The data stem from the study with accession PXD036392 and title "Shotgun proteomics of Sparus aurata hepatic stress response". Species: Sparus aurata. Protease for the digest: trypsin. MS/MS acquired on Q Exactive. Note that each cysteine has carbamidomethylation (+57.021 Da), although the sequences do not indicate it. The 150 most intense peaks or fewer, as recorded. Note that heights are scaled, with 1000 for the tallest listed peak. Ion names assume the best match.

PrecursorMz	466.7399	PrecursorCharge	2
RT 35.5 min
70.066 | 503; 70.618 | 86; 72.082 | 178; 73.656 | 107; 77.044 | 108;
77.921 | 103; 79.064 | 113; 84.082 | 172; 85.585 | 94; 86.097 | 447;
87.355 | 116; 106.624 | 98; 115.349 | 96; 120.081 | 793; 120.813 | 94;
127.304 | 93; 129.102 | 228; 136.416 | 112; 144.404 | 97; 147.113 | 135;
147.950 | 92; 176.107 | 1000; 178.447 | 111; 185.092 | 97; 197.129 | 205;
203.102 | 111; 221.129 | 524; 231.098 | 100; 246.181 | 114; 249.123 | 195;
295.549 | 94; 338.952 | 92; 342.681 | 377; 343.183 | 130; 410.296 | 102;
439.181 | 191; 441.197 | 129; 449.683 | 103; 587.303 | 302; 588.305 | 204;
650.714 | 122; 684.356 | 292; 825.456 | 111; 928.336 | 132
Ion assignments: 147.11 = y1, 246.18 = y2, 587.30 = y5, 684.36 = y6, 342.68 = y6++, 249.12 = b2, 129.10 = y1-H2O, 221.13 = a2, 439.18 = int. PPDE, 441.20 = int. PDEV, 70.07 = P immonium, 72.08 = V immonium, 84.08 = K-NH3 immonium, 120.08 = F immonium, 343.18 = y6++ 13C, 588.31 = y5 13C
First choice: FTPPDEVK
Match confidence: 0.95
Modified residues: none; Elemental formula: C43H65N9O14; Theoretical neutral mass: 931.4651 Da; Precursor mass error: +0.2 ppm; Share of listed intensity explained: 51%; Bonds covered: 4 of 7; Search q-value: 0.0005; Protein match: Zgc:162396 (zgc:162396, A0A671VYS5); Taxon: Sparus aurata; Neutral mass: 931.465 Da